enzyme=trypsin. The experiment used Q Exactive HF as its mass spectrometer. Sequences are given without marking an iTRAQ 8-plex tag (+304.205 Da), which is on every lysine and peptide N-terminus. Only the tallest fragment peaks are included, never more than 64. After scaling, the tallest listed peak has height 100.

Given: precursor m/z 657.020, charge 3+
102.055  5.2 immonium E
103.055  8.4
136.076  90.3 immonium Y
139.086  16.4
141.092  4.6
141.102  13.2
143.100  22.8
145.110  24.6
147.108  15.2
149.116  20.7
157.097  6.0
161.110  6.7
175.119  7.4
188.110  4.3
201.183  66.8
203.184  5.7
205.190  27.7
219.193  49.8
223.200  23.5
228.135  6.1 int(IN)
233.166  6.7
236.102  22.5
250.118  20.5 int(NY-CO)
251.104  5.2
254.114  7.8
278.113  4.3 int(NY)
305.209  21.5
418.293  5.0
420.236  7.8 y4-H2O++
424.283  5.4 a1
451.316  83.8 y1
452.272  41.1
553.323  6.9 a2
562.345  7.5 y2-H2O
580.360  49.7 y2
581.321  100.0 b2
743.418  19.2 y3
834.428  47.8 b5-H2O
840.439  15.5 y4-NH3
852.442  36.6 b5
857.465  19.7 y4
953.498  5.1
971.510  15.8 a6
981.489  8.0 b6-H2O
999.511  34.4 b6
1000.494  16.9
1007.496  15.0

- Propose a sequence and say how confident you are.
  FEPSSFINYEK - 0.99

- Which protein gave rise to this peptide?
  Aconitate hydratase, mitochondrial (A0A3Q1FFW7), residues 39 to 49; number of other genes with the same peptide: 1.

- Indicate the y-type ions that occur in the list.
  y1, y2, y3 and y4.

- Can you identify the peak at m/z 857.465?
  m/z 857.465 is due to y4, that is, the last 4 residues (NYEK), charge 1+.